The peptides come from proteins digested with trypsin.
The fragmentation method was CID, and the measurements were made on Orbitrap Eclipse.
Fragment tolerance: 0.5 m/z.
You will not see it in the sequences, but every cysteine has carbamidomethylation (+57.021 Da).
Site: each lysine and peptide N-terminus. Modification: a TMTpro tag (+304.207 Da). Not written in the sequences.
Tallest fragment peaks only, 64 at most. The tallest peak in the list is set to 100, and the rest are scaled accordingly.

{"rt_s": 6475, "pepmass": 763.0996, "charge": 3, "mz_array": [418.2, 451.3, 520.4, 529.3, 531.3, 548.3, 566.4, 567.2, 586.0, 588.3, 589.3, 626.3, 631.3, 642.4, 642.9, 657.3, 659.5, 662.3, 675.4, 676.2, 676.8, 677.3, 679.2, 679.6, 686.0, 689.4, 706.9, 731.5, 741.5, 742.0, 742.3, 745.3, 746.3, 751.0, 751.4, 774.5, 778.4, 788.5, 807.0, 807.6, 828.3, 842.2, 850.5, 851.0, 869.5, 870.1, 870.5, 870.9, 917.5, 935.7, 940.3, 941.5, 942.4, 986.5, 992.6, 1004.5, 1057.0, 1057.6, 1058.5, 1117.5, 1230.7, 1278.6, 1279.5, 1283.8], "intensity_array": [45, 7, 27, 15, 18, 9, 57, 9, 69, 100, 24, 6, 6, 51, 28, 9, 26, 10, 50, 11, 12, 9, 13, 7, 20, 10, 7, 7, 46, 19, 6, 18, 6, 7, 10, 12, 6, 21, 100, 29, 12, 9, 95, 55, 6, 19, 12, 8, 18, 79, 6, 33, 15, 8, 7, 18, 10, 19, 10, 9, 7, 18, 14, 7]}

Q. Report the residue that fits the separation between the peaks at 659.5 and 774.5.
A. Gap of 115.0 observed, consistent with residue mass 115.0 for aspartate (D).

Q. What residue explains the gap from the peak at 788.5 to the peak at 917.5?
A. The spacing of 129.0 matches glutamate (E), whose residue mass is 129.0.

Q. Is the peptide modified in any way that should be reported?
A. No reportable modification.

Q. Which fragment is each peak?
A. 418.2 is y3 | 531.3 is y4 | 586.0 is b9^2+ | 588.3 is y5 | 589.3 is y5 M+1 | 642.4 is b10^2+ | 657.3 is y6-18 | 659.5 is b4 | 675.4 is y6 | 676.2 is y6 M+1 | 686.0 is b11^2+ | 741.5 is b12-18^2+ | 774.5 is b5 | 788.5 is y7 | 807.0 is b13^2+ | 850.5 is b14^2+ | 870.1 is b15-18^2+ | 917.5 is y8 | 935.7 is b16^2+ | 986.5 is y9-18 | 992.6 is b17^2+ | 1004.5 is y9 | 1057.0 is b18^2+ | 1057.6 is b8 | 1058.5 is b8 M+1 | 1117.5 is y10 | 1230.7 is y11 | 1283.8 is b10

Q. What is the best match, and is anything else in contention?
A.
  GVVVDPSVLLSELSGLNER - very high

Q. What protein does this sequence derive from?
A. Adenylosuccinate synthetase (purA, A0A291QCP7), residues 71 to 89.

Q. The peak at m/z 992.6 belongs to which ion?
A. At m/z 992.6: b17^2+, corresponding to the first 17 residues (GVVVDPSVLLSELSGLN), charge 2+.

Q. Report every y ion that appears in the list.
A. y3, y4, y5, y6, y7, y8, y9, y10 and y11.

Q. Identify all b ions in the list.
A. b4, b5, b8, b9, b10, b11, b13, b14, b16, b17 and b18.